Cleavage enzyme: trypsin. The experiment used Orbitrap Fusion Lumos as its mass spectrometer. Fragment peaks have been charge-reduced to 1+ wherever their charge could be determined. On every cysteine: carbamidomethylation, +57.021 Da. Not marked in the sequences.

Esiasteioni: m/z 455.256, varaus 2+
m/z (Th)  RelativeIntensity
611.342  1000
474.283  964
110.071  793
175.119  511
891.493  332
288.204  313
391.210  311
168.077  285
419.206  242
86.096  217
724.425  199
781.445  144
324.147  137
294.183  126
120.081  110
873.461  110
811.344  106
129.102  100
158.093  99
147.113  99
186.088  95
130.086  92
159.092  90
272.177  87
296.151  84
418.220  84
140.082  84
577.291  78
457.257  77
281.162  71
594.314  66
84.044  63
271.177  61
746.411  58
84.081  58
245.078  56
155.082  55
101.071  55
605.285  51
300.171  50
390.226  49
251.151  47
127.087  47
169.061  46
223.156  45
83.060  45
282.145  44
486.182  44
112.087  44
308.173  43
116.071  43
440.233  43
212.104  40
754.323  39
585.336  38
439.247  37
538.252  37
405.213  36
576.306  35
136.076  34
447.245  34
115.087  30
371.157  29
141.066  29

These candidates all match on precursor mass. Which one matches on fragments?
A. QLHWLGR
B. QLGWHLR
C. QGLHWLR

QGLHWLR, listed as C.

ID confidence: 99%
Marked peaks:
mz,ion
175.119,y1
288.204,y2
474.283,y3
611.342,y4
724.425,y5
781.445,y6
186.088,b2
457.257,y3-NH3
594.314,y4-NH3
168.077,b2-H2O
169.061,b2-NH3
281.162,b3-H2O
282.145,b3-NH3
418.220,b4-H2O
419.206,b4-NH3
605.285,b5-NH3
101.071,a1
158.093,a2
271.177,a3
223.156,LH-CO internal
251.151,LH internal
272.177,WL-CO internal
296.151,HW-CO internal
300.171,WL internal
308.173,GLH internal
324.147,HW internal
84.044,imm Q-NH3
86.096,imm L/I
110.071,imm H
112.087,imm R-NH3
159.092,imm W